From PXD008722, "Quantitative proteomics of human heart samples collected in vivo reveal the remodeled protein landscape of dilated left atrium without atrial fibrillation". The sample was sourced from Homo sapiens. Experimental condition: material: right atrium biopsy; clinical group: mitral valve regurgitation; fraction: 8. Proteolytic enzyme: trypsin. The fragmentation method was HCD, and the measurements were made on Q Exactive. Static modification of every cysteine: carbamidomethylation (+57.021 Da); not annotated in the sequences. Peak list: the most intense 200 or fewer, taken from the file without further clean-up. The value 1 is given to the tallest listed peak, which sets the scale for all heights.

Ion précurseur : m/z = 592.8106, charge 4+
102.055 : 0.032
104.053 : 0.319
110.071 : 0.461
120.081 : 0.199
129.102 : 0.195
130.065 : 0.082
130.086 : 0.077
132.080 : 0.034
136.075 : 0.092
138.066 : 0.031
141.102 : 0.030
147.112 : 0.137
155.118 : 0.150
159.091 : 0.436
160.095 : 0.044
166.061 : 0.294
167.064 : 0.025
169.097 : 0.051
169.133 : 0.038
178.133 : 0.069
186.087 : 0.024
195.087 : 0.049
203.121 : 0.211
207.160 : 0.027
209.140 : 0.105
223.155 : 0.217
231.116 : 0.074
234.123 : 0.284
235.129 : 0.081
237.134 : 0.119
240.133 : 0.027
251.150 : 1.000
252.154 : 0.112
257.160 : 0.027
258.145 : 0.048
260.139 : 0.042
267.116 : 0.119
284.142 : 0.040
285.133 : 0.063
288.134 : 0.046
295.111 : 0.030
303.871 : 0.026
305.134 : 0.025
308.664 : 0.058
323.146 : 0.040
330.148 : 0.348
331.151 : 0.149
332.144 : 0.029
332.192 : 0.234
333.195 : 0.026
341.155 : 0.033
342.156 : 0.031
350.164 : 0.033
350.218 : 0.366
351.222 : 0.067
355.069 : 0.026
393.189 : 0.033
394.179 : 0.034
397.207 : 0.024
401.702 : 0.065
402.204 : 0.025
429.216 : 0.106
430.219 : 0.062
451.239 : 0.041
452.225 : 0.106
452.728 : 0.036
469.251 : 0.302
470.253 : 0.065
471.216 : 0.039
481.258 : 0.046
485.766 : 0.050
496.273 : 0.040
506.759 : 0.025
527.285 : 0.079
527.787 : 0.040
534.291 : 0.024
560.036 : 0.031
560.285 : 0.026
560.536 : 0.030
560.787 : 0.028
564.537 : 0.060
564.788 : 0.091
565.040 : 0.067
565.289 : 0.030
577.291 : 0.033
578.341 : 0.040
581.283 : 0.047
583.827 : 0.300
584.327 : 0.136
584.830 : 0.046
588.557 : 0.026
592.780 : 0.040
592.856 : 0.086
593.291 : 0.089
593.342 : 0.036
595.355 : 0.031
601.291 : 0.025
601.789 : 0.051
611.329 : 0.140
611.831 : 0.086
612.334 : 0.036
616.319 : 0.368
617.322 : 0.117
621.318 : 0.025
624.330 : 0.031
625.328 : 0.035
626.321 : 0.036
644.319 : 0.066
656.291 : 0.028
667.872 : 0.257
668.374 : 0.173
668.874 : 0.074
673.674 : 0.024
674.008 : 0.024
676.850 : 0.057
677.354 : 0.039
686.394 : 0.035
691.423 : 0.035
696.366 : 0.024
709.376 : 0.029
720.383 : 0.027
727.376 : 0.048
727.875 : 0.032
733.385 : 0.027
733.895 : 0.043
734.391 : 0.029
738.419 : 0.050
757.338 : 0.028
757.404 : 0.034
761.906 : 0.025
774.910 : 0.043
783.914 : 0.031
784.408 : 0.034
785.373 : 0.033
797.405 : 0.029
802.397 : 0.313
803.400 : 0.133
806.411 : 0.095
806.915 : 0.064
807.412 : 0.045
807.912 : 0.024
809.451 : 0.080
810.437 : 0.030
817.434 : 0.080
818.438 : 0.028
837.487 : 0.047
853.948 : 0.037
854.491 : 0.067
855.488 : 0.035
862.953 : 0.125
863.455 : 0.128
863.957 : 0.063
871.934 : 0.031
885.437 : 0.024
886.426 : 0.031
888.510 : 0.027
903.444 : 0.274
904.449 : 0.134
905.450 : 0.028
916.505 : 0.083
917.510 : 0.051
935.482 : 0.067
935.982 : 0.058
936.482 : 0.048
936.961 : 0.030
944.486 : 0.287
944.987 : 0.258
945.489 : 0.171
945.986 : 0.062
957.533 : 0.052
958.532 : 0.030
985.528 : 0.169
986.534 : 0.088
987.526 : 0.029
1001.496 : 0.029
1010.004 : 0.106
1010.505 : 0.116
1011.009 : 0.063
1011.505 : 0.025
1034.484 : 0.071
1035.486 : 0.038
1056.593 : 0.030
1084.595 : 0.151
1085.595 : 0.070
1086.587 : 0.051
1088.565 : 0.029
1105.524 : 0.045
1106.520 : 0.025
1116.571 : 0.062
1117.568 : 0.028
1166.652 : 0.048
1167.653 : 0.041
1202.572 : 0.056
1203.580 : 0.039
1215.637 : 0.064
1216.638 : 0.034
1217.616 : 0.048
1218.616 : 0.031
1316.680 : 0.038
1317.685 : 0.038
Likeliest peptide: LHVMYIGRPVPAMTWFHGQK [99%]
Modified residues: none; Chemical formula: C111H166N30O24S2; Monoisotopic mass: 2367.2133 Da; Precursor error: +0.0 ppm; Bond coverage: 17 of 19; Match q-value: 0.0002; Protein: Titin (TTN, Q8WZ42); Precursor neutral mass: 2367.213 Da; Order taken from the database: G7-R8, G18-Q19
What each peak is: b2 251.150; immonium H 110.071; immonium W 159.091; y5 616.319; b3 350.218; immonium M 104.053; y6 802.397; y4 469.251; b10^2 583.827; y16^2 944.486; y7 903.444; y16^2 isotope 944.987; b12^2 667.872; y3 332.192; a2 223.155; internal-VM-28 203.121; immonium F 120.081; y1-18 129.102; b12^2 isotope 668.374; y16^2 2nd isotope 945.489; y1 147.112; b10^2 isotope 584.327; y7 isotope 904.449; y6 isotope 803.400; y15^2 isotope 863.455; y15^2 862.953; internal-MY-28 267.116; internal-HV 237.134; y5 isotope 617.322; y17^2 isotope 1010.505; b2 isotope 252.154; y7^2 452.225; y17^2 1010.004; internal-HV-28 209.140; y14^2 806.411; immonium Y 136.075; y19^4 isotope 564.788; y1-17 130.086; internal-VM 231.116; b12^2 2nd isotope 668.874; y8 1034.484; b3 isotope 351.222; y19^4 2nd isotope 565.040; y16-18^2 935.482; b5 644.319; y6^2 401.702; y4 isotope 470.253; y14^2 isotope 806.915; y15^2 2nd isotope 863.957; internal-FH 285.133; y17^2 2nd isotope 1011.009; y16^2 3rd isotope 945.986; y19^4 564.537; y5^2 308.664; y16-18^2 isotope 935.982; y10 1202.572; internal-PA 169.097; y10^2 601.789; b8^2 485.766; internal-HG 195.087; y2-17 258.145; y16-18^2 2nd isotope 936.482; b10 1166.652; b10^2 2nd isotope 584.830; internal-TW 288.134; b4 481.258; y14^2 2nd isotope 807.412; y9 1105.524; immonium W isotope 160.095; b14-18^2 774.910; internal-TW-28 260.139; y4-18 451.239; b10 isotope 1167.653; internal-HGQ 323.146; internal-WFH 471.216; y10 isotope 1203.580; y8 isotope 1035.486; y15-18^2 853.948; y7^2 isotope 452.728; b6 757.404; internal-VMY 394.179; y6-17 785.373; y6-17^2 393.189; b14^2 783.914; y7-17 886.426; internal-FHG 342.156; internal-PA-28 141.102; y19^4 3rd isotope 565.289; internal-MY 295.111; y14-18^2 797.405; y17-17^2 1001.496; y7 2nd isotope 905.450; y2-18 257.160; precursor-17^4 588.557; y3 isotope 333.195; y6^2 isotope 402.204; y17^2 3rd isotope 1011.505; y9 isotope 1106.520; y7-18 885.437; y17^3 673.674; b9^2 534.291; y14^2 3rd isotope 807.912; internal-GQ 186.087; y17^3 isotope 674.008